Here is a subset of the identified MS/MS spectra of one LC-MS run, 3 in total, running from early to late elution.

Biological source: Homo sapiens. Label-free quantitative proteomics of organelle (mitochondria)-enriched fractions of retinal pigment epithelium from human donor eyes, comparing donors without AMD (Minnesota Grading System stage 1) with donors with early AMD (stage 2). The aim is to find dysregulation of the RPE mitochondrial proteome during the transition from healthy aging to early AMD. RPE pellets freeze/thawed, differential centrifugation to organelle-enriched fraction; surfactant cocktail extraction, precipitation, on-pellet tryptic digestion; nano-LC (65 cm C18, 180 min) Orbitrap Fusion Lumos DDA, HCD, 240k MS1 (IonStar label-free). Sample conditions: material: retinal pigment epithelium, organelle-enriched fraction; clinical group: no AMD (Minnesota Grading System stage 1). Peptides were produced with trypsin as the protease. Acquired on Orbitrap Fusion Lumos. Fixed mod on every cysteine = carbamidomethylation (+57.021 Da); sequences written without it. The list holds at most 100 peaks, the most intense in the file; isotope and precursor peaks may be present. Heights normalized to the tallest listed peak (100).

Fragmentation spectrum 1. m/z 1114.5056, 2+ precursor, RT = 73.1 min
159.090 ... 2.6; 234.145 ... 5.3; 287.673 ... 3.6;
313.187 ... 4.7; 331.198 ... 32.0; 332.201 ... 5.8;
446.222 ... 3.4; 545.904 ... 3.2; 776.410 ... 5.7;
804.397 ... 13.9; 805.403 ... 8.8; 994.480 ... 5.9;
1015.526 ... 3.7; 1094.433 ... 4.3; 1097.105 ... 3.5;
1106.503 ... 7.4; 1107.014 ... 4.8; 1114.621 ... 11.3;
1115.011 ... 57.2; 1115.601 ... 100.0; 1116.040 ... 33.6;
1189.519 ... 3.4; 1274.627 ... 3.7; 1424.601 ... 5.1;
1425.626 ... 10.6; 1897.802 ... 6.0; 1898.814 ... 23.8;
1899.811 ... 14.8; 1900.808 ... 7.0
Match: YREANGLPIMESNCFDPSK
Estimated confidence: 0.90
Ion assignments: y2 = 234.145 | y3-H2O = 313.187 | y3 = 331.198 | y3+i = 332.201 | y4 = 446.222 | b7 = 804.397 | b7+i = 805.403 | b11 = 1274.627 | y12 = 1424.601 | b16 = 1897.802

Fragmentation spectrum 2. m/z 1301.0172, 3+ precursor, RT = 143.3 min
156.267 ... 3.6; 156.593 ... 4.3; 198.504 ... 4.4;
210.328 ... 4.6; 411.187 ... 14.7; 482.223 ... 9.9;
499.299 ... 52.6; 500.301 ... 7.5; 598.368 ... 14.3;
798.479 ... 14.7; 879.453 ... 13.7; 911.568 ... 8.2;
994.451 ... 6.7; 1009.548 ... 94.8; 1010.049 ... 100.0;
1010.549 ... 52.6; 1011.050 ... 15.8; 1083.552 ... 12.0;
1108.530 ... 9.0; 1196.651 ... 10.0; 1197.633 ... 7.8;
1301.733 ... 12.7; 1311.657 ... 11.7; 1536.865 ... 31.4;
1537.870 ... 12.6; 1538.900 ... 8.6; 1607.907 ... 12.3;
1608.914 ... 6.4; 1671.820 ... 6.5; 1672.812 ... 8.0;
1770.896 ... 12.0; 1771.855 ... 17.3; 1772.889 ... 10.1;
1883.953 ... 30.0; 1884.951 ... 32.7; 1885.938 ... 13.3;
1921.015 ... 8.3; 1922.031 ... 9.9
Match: GELLHSLEGFLDCSLVLPPTDAPSEQALLSLVPVQR
Estimated confidence: 0.90
Ion assignments: int PPTD = 411.187 | int PPTDA = 482.223 | y4 = 499.299 | y4+i = 500.301 | y5 = 598.368 | y7 = 798.479 | b8 = 879.453 | y8 = 911.568 | y19^2 = 1009.548 | y19^2+i = 1010.049 | y19^2+2i = 1010.549 | y19^2+3i = 1011.050 | b10 = 1083.552 | b11 = 1196.651 | b12 = 1311.657 | y14 = 1536.865 | y14+i = 1537.870 | y15 = 1607.907 | y15+i = 1608.914 | b15 = 1671.820 | b15+i = 1672.812 | b16 = 1770.896 | b17 = 1883.953 | b17+i = 1884.951 | y18 = 1921.015 | y18+i = 1922.031

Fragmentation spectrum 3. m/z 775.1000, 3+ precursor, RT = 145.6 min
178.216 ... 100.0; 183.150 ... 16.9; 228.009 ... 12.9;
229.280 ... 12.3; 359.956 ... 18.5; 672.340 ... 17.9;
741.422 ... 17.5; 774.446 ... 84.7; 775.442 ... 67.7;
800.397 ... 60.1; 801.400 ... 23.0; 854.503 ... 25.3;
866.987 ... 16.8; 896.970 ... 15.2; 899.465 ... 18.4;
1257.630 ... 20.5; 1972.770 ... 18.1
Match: IDNSVLVLIVGLSTVGAGAYAYK
Estimated confidence: 0.90
Ion assignments: y6 = 672.340 | b7 = 741.422 | y8 = 800.397 | y8+i = 801.400 | b8 = 854.503 | y9 = 899.465